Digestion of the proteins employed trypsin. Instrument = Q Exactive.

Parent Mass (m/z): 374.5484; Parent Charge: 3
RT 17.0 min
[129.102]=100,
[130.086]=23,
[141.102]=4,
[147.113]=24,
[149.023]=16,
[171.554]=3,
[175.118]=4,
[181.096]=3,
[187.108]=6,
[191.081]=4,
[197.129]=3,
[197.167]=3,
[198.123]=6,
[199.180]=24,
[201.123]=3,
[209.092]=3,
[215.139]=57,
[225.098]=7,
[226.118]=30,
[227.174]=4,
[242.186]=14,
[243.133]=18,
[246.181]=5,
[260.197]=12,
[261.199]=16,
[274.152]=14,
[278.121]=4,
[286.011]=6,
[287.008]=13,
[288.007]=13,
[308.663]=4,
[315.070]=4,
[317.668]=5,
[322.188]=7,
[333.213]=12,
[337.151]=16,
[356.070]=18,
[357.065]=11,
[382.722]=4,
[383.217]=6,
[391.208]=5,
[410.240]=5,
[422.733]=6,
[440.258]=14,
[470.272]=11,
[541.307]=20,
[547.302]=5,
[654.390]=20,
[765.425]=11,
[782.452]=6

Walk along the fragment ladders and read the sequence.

The precursor ion at m/z 374.5484 carries charge 3+, so its neutral mass is 1120.623 Da.

y series | from C-terminus | start H2O + H+ (19.018):
y1 147.113: +128.095 = K
y2 246.181: +99.068 = V
y3 333.213: +87.032 = S
y4 470.272: +137.059 = H
y5 541.307: +71.035 = A
y6 654.390: +113.083 = L/I
y7 782.452: +128.062 = Q
From the end of the y ladder to the whole peptide (MH+): 339.18 = a gap, not read here

Combined: [339.18]QLAHSVK. These steps give only the mass of each gap. Mass does not tell L from I, so L stands for either.

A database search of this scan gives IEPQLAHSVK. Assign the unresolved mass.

339.18 Da is IEP, whose residues add up to 339.179.
Whole peptide: calculated 1120.624 Da, measured 1120.623.

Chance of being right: 0.99
Assigned peaks: 147.11 (y1); 246.18 (y2); 333.21 (y3); 470.27 (y4); 541.31 (y5); 654.39 (y6); 782.45 (y7); 440.26 (y8^2+); 243.13 (b2); 129.10 (y1-H2O); 130.09 (y1-NH3); 765.43 (y7-NH3); 382.72 (y7-H2O^2+); 383.22 (y7-NH3^2+); 215.14 (a2); 322.19 (internal-LAH); 410.24 (internal-PQLA); 547.30 (internal-PQLAH)